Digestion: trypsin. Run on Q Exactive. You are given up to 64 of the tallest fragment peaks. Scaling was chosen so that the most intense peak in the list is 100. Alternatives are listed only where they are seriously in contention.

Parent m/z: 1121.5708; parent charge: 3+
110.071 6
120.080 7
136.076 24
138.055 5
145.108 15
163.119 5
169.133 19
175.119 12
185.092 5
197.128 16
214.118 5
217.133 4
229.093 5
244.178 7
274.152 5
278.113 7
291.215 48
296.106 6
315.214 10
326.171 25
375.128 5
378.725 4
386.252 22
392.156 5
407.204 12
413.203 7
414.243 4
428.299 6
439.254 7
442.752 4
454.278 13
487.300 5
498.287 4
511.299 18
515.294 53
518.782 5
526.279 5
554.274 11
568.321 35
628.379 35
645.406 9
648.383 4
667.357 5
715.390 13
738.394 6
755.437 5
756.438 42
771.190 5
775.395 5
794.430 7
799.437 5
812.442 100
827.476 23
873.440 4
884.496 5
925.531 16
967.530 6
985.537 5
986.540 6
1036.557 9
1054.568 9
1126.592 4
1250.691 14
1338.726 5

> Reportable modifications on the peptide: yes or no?
Yes. To report: an iTRAQ 4-plex tag on the N-terminus, carbamidomethylation on C10 and an iTRAQ 4-plex tag on K28.

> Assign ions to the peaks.
  291.22 y(1) +K(+144.10)
  454.28 y(2) +Y
  511.30 y(3) +G
  568.32 y(4) +G
  715.39 y(5) +F
  812.44 y(6) +P
  925.53 y(7) +L
  1054.57 y(8) +E
  1250.69 y(10) +PV
  244.18 b(1) +(+144.10)-V
  315.21 b(2) +A
  386.25 b(3) +A
  515.29 b(4) +E
  628.38 b(5) +L
  756.44 b(6) +Q
  827.48 b(7) +A
  884.50 b(8) +G
  985.54 b(9) +T
  1036.56 y(8)-H2O
  518.78 y(8)-H2O^2+
  967.53 b(9)-H2O
  487.30 a(4)
  169.13 int. PV-CO
  185.09 int. SP
  197.13 int. PV
  214.12 int. NV
  229.09 int. NN
  278.11 int. NY
  326.17 int. PVE
  392.16 int. NNY
  413.20 int. SPVE
  439.25 int. PVEL
  120.08 F immonium
  136.08 Y immonium
  145.11 tag ion

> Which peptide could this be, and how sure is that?
1. (+144.10)-VAAELQAGTC(+57.02)YINNYNVSPVELPFGGYK(+144.10) (confidence 0.99)

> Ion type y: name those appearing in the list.
y1, y2, y3, y4, y5, y6, y7, y8 and y10.